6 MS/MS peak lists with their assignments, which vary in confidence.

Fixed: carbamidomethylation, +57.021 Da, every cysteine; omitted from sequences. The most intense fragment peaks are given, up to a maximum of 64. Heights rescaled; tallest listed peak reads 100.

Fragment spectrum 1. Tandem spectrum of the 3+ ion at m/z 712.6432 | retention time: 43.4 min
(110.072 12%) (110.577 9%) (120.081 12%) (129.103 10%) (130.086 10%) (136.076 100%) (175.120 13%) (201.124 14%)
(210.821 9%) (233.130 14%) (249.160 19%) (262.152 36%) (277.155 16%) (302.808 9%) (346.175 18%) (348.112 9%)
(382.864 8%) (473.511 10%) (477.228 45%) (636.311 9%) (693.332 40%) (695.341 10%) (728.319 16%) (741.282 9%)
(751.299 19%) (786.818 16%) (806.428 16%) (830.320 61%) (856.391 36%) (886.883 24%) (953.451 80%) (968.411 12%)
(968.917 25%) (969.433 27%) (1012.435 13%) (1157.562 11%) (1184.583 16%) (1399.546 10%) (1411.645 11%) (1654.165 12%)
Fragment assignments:
* 175.120 = y1+
* 262.152 = y2+
* 728.319 = y6+
* 751.299 = y13++
* 786.818 = y14++
* 830.320 = y15++
* 886.883 = y16++
* 968.411 = y17++
* 201.124 = b2+
* 346.175 = b3-H2O+
* 136.076 = imm. Y
* 968.917 = y17++ 13C
What it could be:
* LSYLSAPGSEYSMYSTDSR with a sodium ion in place of a proton (+21.982 Da) (unlocalised) | tentative, 40%
Neutral mass: 2134.908 Da

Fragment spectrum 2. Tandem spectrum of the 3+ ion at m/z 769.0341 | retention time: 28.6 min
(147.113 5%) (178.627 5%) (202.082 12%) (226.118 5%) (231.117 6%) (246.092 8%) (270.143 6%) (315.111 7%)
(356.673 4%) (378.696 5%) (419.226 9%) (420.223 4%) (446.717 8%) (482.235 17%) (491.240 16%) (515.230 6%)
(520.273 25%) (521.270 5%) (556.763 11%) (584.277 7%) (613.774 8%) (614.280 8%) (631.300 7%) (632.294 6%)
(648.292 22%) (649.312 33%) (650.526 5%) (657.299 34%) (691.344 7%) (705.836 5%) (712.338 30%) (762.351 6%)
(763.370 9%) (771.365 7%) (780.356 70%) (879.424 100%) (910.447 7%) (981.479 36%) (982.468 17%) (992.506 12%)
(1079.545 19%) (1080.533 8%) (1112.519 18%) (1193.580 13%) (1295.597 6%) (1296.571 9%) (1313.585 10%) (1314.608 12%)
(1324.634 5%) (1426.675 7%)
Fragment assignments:
* 147.113 = y1+
* 419.226 = y4+
* 520.273 = y5+
* 649.312 = y6+
* 780.356 = y7+
* 879.424 = y8+
* 992.506 = y9+
* 1079.545 = y10+
* 1193.580 = y11+
* 1324.634 = y12+
* 584.277 = b6+
* 712.338 = b7+
* 356.673 = b7++
* 910.447 = b9+
* 981.479 = b10+
* 491.240 = b10++
* 1112.519 = b11+
* 556.763 = b11++
* 613.774 = b12++
* 1313.585 = b13+
* 657.299 = b13++
* 1426.675 = b14+
* 763.370 = b15++
* 631.300 = y6-H2O+
* 632.294 = y6-NH3+
* 762.351 = y7-H2O+
* 446.717 = b9-H2O++
* 482.235 = b10-H2O++
* 1295.597 = b13-H2O+
* 1296.571 = b13-NH3+
* 648.292 = b13-H2O++
* 202.082 = internal-NS
* 226.118 = internal-PQ
* 231.117 = internal-VM
* 246.092 = internal-MN
* 270.143 = internal-PTA
* 515.230 = internal-PTAMN
* 614.280 = b12++ 13C
What it could be:
* GASDRPQPTAMNSIVMETGNTK | confident, 99%
Intensity explained: 88% | Bond coverage: 13 of 21 | Neutral mass: 2304.080 Da

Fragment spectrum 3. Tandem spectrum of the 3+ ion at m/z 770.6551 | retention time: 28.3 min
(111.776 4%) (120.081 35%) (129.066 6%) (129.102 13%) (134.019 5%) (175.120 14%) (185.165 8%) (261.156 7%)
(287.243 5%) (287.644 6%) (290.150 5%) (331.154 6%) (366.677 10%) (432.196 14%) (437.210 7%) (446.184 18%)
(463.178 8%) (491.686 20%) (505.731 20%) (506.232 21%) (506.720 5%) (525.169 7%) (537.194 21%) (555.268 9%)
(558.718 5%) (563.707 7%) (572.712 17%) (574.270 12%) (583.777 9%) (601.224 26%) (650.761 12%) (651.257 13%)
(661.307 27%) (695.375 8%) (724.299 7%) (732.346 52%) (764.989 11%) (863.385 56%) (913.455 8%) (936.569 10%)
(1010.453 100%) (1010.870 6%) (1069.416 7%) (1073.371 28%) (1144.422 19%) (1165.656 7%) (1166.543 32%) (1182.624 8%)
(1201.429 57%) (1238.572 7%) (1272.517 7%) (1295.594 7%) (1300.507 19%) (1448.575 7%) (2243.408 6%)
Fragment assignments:
* 175.120 = y1+
* 290.150 = y2+
* 437.210 = y3+
* 574.270 = y4+
* 287.644 = y4++
* 661.307 = y5+
* 331.154 = y5++
* 732.346 = y6+
* 366.677 = y6++
* 863.385 = y7+
* 432.196 = y7++
* 1010.453 = y8+
* 505.731 = y8++
* 555.268 = y9++
* 1166.543 = y10+
* 583.777 = y10++
* 446.184 = b3+
* 1073.371 = b9+
* 537.194 = b9++
* 1144.422 = b10+
* 572.712 = b10++
* 1201.429 = b11+
* 601.224 = b11++
* 1300.507 = b12+
* 650.761 = b12++
* 724.299 = b13++
* 563.707 = b10-H2O++
* 1272.517 = a12+
* 764.989 = parent-NH3+++
* 129.066 = internal-GA
* 120.081 = imm. F
* 506.232 = y8++ 13C
What it could be:
* RECPSD[-18.0106]ECGAGVFMASHFDR | doubtful, 35%
* RECPS[-18.0106]DECGAGVFMASHFDR | doubtful, 30%
* RECPSDE[-18.0106]CGAGVFMASHFDR | doubtful, 25%
Same sequence; the site is what is uncertain.
Neutral mass: 2308.943 Da

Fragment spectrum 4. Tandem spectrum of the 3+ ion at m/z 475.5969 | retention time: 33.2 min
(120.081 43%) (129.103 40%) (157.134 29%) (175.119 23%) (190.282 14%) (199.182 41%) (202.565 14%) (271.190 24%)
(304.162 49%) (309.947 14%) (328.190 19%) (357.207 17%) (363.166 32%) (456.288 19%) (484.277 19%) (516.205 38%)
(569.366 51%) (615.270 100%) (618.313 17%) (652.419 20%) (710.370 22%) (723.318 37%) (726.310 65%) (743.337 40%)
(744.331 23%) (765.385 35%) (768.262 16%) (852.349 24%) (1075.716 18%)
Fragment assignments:
* 175.119 = y1+
* 304.162 = y2+
* 516.205 = y4+
* 615.270 = y5+
* 743.337 = y6+
* 357.207 = b3+
* 456.288 = b4+
* 569.366 = b5+
* 726.310 = y6-NH3+
* 363.166 = y6-H2O++
* 328.190 = internal-DVL
What it could be:
* LKDVLLQVD[-18.0106]DER | tentative, 45%
* LKDVLLQVDD[-18.0106]ER | tentative, 45%
Same sequence; the site is what is uncertain.
Neutral mass: 1423.769 Da

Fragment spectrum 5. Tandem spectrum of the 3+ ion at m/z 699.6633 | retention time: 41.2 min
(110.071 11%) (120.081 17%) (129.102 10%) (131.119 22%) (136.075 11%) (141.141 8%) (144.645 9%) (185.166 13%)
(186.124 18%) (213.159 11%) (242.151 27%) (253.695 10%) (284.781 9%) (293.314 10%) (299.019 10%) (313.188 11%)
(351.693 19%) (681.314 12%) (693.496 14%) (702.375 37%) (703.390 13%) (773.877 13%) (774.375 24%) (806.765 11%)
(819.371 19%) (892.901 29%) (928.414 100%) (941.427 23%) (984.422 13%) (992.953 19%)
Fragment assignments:
* 702.375 = y6+
* 351.693 = y6++
* 819.371 = y13++
* 892.901 = y14++
* 928.414 = y15++
* 242.151 = b2+
* 313.188 = b3+
* 186.124 = y3-H2O++
* 120.081 = imm. F
* 136.075 = imm. Y
What it could be:
* LQAFGFCEYKEPESTLR plus a sodium ion in place of a proton (+21.982 Da), site not determined | tentative, 40%
Neutral mass: 2095.968 Da

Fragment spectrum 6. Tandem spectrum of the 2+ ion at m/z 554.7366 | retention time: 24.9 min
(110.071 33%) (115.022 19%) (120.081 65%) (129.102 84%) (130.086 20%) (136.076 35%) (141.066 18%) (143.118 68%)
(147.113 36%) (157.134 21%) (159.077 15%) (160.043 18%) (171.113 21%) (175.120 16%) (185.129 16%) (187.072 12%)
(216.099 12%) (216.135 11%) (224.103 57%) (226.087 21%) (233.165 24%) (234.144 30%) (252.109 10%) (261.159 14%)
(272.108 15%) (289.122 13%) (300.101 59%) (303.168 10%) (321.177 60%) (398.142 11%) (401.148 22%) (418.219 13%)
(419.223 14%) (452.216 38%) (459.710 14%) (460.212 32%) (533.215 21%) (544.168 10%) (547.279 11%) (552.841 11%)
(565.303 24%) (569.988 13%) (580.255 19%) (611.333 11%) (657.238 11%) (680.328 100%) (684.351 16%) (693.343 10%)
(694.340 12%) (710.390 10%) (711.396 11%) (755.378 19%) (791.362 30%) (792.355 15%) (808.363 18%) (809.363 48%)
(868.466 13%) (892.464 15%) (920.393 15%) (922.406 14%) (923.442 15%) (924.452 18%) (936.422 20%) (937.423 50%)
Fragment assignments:
* 147.113 = y1+
* 234.144 = y2+
* 321.177 = y3+
* 452.216 = y4+
* 565.303 = y5+
* 680.328 = y6+
* 791.362 = y7+
* 922.406 = y8+
* 187.072 = b2+
* 544.168 = b5+
* 129.102 = y1-H2O+
* 130.086 = y1-NH3+
* 216.135 = y2-H2O+
* 303.168 = y3-H2O+
* 300.101 = b3-H2O+
* 159.077 = a2+
What it could be:
* ADME[-18.0106]DLMSSK | doubtful, 30%
* AD[-18.0106]MEDLMSSK | doubtful, 10%
Same sequence; the site is what is uncertain.
Neutral mass: 1107.459 Da

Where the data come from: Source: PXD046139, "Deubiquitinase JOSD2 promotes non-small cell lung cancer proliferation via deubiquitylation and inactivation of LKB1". The sample was taken from Homo sapiens. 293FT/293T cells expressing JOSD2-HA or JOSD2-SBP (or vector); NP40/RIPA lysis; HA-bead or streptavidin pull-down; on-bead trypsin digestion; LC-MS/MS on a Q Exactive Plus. Sample conditions: material: cell lysate affinity pull-down. Digest: trypsin. Run on Q Exactive Plus, fragmented with HCD.